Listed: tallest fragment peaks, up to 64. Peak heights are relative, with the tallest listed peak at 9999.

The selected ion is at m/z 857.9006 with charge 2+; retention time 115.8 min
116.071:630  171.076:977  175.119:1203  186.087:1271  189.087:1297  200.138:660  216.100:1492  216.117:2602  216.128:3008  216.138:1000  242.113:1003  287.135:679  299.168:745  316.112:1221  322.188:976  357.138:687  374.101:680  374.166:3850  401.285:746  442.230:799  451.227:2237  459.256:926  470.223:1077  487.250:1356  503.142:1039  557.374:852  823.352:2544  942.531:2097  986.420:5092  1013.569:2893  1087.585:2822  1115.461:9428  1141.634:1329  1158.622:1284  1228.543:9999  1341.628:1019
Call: STANILEYENEEFR 0.99
PTMs: none
Chemical formula: C74H111N19O28
Theoretical neutral mass: 1713.7846 Da
Mass error: +1.2 ppm
Share of listed intensity explained: 64%
Backbone bonds with an ion: 9 of 13
Order not shown by the fragments: S1-T2, A3-N4, E9-E11
Interpreted peaks:
116.071:630(?)  171.076:977(b2-H2O)  175.119:1203(y1)  186.087:1271(AN internal)  189.087:1297(b2)  200.138:660(?)  216.100:1492(?)  216.117:2602(?)  216.128:3008(?)  216.138:1000(?)  242.113:1003(b3-H2O)  287.135:679(TAN internal)  299.168:745(?)  316.112:1221(?)  322.188:976(y2)  357.138:687(b4-NH3)  374.101:680(?)  374.166:3850(b4)  401.285:746(?)  442.230:799(?)  451.227:2237(y3)  459.256:926(a5)  470.223:1077(b5-NH3)  487.250:1356(b5)  503.142:1039(?)  557.374:852(?)  823.352:2544(y6)  942.531:2097(?)  986.420:5092(y7)  1013.569:2893(?)  1087.585:2822(?)  1115.461:9428(y8)  1141.634:1329(?)  1158.622:1284(?)  1228.543:9999(y9)  1341.628:1019(y10)

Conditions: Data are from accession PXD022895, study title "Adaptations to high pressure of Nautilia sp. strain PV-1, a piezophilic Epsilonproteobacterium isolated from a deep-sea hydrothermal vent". The sample material stems from Nautilia sp. PV-1. Sample conditions: strain: PV-1; material: cells; genome: NZ_CP026530. The protease used was trypsin. Measured on Q Exactive HF.